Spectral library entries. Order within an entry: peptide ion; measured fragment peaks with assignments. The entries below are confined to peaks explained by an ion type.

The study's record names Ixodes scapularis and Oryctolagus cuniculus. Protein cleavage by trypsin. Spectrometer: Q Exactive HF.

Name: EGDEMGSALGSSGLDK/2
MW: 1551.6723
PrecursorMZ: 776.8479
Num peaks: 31
129.103 23 y1-H2O
130.087 10 y1-NH3
143.119 18 LG-CO internal
147.114 19 y1
169.062 9 b2-H2O
171.114 26 LG internal
173.057 5 GD internal
201.125 9 LD-CO internal
229.120 9 LD internal
245.078 44 DE internal
261.092 9 EM internal
262.141 17 y2
284.090 40 b3-H2O
286.142 3 GLD internal
302.100 16 b3
376.119 12 DEM internal
413.133 47 b4-H2O
431.142 10 b4
432.247 12 y4
519.282 20 y5
544.176 11 b5-H2O
601.193 11 b6-H2O
606.313 19 y6
645.319 6 y7-H2O
663.336 93 y7
759.265 5 b8-H2O
847.460 34 y9
934.494 31 y10
973.506 11 y11-H2O
991.514 100 y11
1122.552 22 y12
ID confidence: confident